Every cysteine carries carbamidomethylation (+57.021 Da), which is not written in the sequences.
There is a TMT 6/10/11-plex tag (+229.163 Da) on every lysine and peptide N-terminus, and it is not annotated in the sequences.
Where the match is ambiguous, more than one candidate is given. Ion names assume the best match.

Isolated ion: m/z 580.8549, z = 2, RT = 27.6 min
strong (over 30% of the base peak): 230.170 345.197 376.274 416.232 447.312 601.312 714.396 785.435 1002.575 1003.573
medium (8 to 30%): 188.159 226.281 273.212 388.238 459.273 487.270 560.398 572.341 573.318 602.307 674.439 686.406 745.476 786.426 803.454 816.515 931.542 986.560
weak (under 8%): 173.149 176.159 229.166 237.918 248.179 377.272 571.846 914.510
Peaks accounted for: 376.274 [y(1) +K], 447.312 [y(2) +A], 560.398 [y(3) +L], 674.439 [y(4) +N], 745.476 [y(5) +A], 816.515 [y(6) +A], 345.197 [b(1) +D], 416.232 [b(2) +A], 487.270 [b(3) +A], 601.312 [b(4) +N], 714.396 [b(5) +L], 785.435 [b(6) +A], 388.238 [a(2)], 459.273 [a(3)], 573.318 [a(4)], 686.406 [a(5)], 571.846 [prec-H2O++], 572.341 [prec-NH3++], 230.170 [tag ion]
Sequence: DAANLAK (99%)
Mods: only the fixed ones
Explained intensity: 72%
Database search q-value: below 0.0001
Taxon: Homo sapiens
Neutral mass: 1159.695 Da
Order taken from the database: none

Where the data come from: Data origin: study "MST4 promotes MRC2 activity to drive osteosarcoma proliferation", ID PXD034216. Source species: Homo sapiens. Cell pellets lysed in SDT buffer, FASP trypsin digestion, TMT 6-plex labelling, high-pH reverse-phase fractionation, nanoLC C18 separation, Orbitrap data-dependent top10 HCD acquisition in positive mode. Conditions of this sample: strain: SaOS-2; material: osteosarcoma cells; tmt mix: MST4 overexpression and empty vector control, three replicates each. Protein digestion was performed with trypsin. The instrument in this experiment was Orbitrap Fusion; ions were fragmented by HCD.